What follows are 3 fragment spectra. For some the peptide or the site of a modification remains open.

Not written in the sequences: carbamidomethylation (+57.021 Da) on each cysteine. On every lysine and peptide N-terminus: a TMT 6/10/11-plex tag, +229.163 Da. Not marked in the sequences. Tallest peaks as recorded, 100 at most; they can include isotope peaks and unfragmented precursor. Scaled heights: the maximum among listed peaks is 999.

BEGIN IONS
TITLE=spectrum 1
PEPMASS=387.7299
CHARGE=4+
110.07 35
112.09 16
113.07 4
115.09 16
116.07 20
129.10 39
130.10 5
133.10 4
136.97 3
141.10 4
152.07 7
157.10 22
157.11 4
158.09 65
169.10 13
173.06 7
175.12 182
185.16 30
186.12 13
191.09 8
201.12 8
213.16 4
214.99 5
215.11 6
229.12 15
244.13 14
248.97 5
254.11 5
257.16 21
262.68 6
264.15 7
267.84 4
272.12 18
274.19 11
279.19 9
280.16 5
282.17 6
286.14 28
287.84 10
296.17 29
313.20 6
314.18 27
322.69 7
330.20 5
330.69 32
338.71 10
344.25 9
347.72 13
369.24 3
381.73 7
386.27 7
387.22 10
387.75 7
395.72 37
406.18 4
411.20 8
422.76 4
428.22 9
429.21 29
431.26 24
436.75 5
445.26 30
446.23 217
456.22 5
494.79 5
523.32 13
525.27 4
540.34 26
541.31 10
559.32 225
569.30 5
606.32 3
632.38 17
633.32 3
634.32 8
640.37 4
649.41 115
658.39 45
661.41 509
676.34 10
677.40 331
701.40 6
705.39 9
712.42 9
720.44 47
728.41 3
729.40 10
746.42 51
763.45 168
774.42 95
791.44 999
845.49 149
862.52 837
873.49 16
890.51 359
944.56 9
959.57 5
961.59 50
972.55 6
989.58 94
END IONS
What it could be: {"RPGHNVVIDGVR": "99%"}
Monoisotopic mass: 1546.8895 Da | Bonds covered: 8 of 11
Annotation: b5 791.44, a6 862.52, b6 890.51, b4 677.40, y5 559.32, y4 446.23, y1 175.12, a5 763.45, a4 649.41, b5-NH3 774.42, b7 989.58, y1-NH3 158.09, a7 961.59, y6 658.39, int GV-CO 129.10, imm. H 110.07, b4-NH3(2+) 330.69, int VI-CO 185.16, y4-NH3 429.21, int IDG 286.14, y3-NH3 314.18, b3 540.34, int GV 157.10, y2-NH3 257.16, int DGV 272.12, b6-NH3 873.49, imm. R-NH3 112.09, int ID 229.12, b3-NH3 523.32, y2 274.19, y5-H2O 541.31, y4-H2O 428.22, int ID-CO 201.12, int DG 173.06, b7-NH3 972.55, y3-H2O 313.20, b4-H2O(2+) 330.20, y5(2+) 280.16, b6-H2O(2+) 436.75, int PGHN 406.18, int VI 213.16, y6-H2O 640.37, y1-H2O 157.11

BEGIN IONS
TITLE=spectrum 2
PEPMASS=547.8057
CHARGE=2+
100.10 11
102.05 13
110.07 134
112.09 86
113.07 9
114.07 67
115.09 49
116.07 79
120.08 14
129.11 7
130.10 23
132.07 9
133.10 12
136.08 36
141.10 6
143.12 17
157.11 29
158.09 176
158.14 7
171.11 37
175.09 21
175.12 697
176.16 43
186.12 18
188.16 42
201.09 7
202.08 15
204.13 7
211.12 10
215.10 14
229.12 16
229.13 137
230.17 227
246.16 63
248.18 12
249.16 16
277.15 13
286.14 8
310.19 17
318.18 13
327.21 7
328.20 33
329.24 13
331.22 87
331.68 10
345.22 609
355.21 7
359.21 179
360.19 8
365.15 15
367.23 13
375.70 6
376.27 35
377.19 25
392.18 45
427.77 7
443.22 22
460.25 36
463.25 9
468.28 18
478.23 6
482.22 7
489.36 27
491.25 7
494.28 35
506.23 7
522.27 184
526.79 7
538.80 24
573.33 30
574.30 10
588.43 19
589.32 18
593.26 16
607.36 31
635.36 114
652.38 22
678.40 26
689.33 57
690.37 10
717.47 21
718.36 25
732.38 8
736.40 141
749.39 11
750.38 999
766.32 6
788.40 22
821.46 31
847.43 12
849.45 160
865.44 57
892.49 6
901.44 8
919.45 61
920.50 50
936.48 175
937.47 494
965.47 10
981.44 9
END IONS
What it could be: {"EYLDVAR": "95%"}
Monoisotopic mass: 1093.5971 Da | Bonds covered: 6 of 6 | Source protein: Sorting nexin-27 (NEMVEDRAFT_v1g85927, A7RLS4) | Residues: 363-369 | Taxon: Nematostella vectensis
Annotation: b4 750.38, y1 175.12, y3 345.22, cleaved tag 230.17, b2 522.27, b1 359.21, y1-NH3 158.09, b5 849.45, y6 736.40, y2-NH3 229.13, b3 635.36, a1 331.22, imm. R-NH3 112.09, y2 246.16, int YLD 392.18, int VA 171.11, y4 460.25, imm. Y 136.08, a2 494.28, y3-NH3 328.20, a5 821.46, a3 607.36, y5 573.33, y1-H2O 157.11, precursor-H2O(2+) 538.80, y4-NH3 443.22, int VA-CO 143.12, int LD 229.12, int YL-CO 249.16, int DV 215.10, int YL 277.15, imm. E 102.05, b4-H2O 732.38, y6-NH3(2+) 360.19, int DVA 286.14, y3-H2O 327.21, imm. R 129.11, int YLDV 491.25

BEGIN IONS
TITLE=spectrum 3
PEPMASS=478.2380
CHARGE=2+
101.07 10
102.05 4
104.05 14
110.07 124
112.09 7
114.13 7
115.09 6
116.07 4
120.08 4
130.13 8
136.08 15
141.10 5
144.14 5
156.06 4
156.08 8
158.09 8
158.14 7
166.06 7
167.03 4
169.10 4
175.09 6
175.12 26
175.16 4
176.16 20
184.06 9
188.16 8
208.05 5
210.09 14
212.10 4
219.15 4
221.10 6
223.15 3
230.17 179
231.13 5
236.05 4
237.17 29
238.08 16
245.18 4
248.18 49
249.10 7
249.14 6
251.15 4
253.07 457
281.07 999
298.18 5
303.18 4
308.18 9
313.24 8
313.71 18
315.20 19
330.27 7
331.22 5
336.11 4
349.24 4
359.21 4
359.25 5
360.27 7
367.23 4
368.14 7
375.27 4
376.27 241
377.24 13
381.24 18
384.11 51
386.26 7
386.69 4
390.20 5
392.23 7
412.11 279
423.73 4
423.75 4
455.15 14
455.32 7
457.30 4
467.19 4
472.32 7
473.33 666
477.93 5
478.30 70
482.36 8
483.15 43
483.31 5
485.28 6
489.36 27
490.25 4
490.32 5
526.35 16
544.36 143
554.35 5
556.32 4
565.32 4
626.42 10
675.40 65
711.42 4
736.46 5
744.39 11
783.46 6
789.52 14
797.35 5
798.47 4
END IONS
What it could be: no peptide assigned

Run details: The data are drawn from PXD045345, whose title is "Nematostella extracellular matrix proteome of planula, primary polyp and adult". Sample origin: Nematostella vectensis. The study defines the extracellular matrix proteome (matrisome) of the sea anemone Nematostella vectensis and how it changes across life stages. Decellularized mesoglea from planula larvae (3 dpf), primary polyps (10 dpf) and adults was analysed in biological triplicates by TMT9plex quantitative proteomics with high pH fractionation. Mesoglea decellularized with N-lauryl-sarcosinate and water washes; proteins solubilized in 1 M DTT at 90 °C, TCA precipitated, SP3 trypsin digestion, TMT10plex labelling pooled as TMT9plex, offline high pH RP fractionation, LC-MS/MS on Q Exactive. The digesting enzyme was trypsin. Which instrument? Q Exactive.